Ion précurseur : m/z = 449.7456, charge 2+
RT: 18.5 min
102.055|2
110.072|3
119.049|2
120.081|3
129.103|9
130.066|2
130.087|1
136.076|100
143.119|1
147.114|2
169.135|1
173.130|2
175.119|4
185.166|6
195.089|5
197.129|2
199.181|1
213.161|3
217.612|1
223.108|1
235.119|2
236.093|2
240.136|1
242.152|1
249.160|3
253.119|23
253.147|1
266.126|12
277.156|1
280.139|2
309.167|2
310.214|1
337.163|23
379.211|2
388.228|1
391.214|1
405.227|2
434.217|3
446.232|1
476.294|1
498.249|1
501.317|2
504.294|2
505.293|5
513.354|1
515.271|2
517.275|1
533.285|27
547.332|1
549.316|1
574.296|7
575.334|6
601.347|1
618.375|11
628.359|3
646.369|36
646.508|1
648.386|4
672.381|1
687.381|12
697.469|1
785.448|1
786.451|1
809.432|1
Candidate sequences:
* GHAAPVLYA (prob. 99%)
Modified residues: none; Theoretical neutral mass: 897.4709 Da; Mass error: +6.4 ppm; Explained intensity: 75%; Cleavages seen: 7 of 8; Observed mass: 897.477 Da; Specificity: one end was not made by the enzyme; Order taken from the database: G1-H2
Interpreted peaks: [(136.076, "imm. Y"), (646.369, "b7"), (533.285, "b6"), (337.163, "b4"), (253.119, "y2"), (266.126, "b3"), (618.375, "a7"), (185.166, "internal VL-28"), (505.293, "a6"), (195.089, "b2"), (434.217, "b5"), (628.359, "b7-18"), (213.161, "internal VL"), (110.072, "imm. H"), (249.160, "internal LY-28"), (309.167, "a4"), (197.129, "internal PV"), (515.271, "b6-18"), (169.135, "internal PV-28"), (240.136, "internal AAP"), (809.432, "b8"), (217.612, "b5^2"), (277.156, "internal LY"), (310.214, "internal PVL")]

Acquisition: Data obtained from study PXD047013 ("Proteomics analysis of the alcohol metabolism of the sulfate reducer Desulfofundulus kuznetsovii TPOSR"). In terms of species, the sample is from Desulfofundulus sp. TPOSR. The study asks which enzymes a newly isolated thermophilic sulfate reducer uses to oxidise methanol, since its methyl transferase operon is incomplete. Cells were grown with sulfate and methanol, ethanol or lactate as electron donor, in medium with or without cobalt and vitamin B12, and whole-cell proteomes were compared by label-free quantification. Experimental condition: strain: TPOSR (DSM 110707); genome: GCF_011393055.1; material: cells; treatment: lactate (20 mM) as electron donor; time: mid-exponential phase. Enzymatic digestion was performed using trypsin. Mass spectrometer: Orbitrap Exploris 480. Fragmentation method: HCD.